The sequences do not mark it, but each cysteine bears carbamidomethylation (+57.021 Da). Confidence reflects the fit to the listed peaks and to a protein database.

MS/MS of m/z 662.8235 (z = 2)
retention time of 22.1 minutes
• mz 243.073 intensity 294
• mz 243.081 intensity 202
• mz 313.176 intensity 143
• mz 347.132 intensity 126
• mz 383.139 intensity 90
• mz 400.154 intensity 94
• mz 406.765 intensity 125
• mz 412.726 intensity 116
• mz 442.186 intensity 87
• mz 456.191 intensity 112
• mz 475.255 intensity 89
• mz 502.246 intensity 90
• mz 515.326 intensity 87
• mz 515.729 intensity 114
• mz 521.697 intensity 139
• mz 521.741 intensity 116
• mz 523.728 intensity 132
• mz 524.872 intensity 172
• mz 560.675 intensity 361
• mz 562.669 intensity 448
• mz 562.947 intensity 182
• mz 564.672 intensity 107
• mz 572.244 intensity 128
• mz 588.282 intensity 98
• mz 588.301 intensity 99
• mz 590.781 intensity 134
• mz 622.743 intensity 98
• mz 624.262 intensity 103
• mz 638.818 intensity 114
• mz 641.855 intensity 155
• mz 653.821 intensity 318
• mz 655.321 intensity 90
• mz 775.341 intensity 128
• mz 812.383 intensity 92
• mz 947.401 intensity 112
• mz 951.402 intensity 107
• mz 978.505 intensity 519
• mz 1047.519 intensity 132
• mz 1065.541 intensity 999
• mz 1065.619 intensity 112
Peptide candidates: not identified
Observed mass: 1323.632 Da

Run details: The biological source of the sample is Caulobacter vibrioides NA1000. Experimental condition: strain: NA1000; medium: PYE. The protein sample was treated with trypsin for digestion. For these measurements the instrument was timsTOF Pro.